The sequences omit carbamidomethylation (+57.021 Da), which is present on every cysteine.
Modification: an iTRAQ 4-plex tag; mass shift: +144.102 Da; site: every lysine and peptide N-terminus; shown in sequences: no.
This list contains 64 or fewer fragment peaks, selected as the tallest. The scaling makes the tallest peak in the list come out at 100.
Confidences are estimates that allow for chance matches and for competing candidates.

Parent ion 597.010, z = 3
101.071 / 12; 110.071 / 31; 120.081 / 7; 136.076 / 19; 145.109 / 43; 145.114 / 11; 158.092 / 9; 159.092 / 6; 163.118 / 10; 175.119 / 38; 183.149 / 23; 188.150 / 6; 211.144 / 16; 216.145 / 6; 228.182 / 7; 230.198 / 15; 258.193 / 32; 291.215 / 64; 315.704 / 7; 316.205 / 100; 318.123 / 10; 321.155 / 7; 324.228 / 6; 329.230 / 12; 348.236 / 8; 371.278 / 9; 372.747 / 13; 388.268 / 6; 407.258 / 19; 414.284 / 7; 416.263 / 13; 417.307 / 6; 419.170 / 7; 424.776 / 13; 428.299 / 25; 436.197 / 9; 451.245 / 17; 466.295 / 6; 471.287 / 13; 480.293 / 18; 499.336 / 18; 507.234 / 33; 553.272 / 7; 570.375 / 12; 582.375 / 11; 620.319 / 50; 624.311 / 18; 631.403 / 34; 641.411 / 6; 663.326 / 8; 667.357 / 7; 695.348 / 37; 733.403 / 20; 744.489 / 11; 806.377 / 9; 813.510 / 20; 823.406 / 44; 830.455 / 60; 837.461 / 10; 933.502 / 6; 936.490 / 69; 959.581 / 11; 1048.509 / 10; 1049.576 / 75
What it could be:
  KVDLSQPLIATCR, 99%
Modifications: only the fixed ones; Molecular formula: C72[13C]6H137N21[15N]2O22S; Explained intensity: 44%; Bonds covered: 10 of 12; Species: Mus musculus; Neutral mass: 1788.008 Da
Fragment annotation:
101.071 / 12 "Q immonium"; 110.071 / 31 "unassigned"; 120.081 / 7 "unassigned"; 136.076 / 19 "unassigned"; 145.109 / 43 "whole tag"; 145.114 / 11 "unassigned"; 158.092 / 9 "y1-NH3"; 159.092 / 6 "unassigned"; 163.118 / 10 "unassigned"; 175.119 / 38 "y1"; 183.149 / 23 "unassigned"; 188.150 / 6 "unassigned"; 211.144 / 16 "unassigned"; 216.145 / 6 "unassigned"; 228.182 / 7 "unassigned"; 230.198 / 15 "unassigned"; 258.193 / 32 "unassigned"; 291.215 / 64 "unassigned"; 315.704 / 7 "unassigned"; 316.205 / 100 "b3++"; 318.123 / 10 "y2-NH3"; 321.155 / 7 "unassigned"; 324.228 / 6 "internal PLI"; 329.230 / 12 "unassigned"; 348.236 / 8 "unassigned"; 371.278 / 9 "unassigned"; 372.747 / 13 "b4++"; 388.268 / 6 "unassigned"; 407.258 / 19 "b5-H2O++"; 414.284 / 7 "unassigned"; 416.263 / 13 "b5++"; 417.307 / 6 "b1"; 419.170 / 7 "y3-NH3"; 424.776 / 13 "unassigned"; 428.299 / 25 "unassigned"; 436.197 / 9 "y3"; 451.245 / 17 "unassigned"; 466.295 / 6 "unassigned"; 471.287 / 13 "b6-H2O++"; 480.293 / 18 "b6++"; 499.336 / 18 "unassigned"; 507.234 / 33 "y4"; 553.272 / 7 "unassigned"; 570.375 / 12 "unassigned"; 582.375 / 11 "unassigned"; 620.319 / 50 "y5"; 624.311 / 18 "unassigned"; 631.403 / 34 "b3"; 641.411 / 6 "unassigned"; 663.326 / 8 "unassigned"; 667.357 / 7 "unassigned"; 695.348 / 37 "unassigned"; 733.403 / 20 "y6"; 744.489 / 11 "b4"; 806.377 / 9 "unassigned"; 813.510 / 20 "b5-H2O"; 823.406 / 44 "unassigned"; 830.455 / 60 "y7"; 837.461 / 10 "unassigned"; 933.502 / 6 "unassigned"; 936.490 / 69 "unassigned"; 959.581 / 11 "b6"; 1048.509 / 10 "unassigned"; 1049.576 / 75 "unassigned"

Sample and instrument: This one is from Mus musculus. Conditions of this sample: material: sperm; itraq mix: Cmtm4 knockout and wild type. Peptides were generated by digestion with trypsin. The experiment used Q Exactive as its mass spectrometer.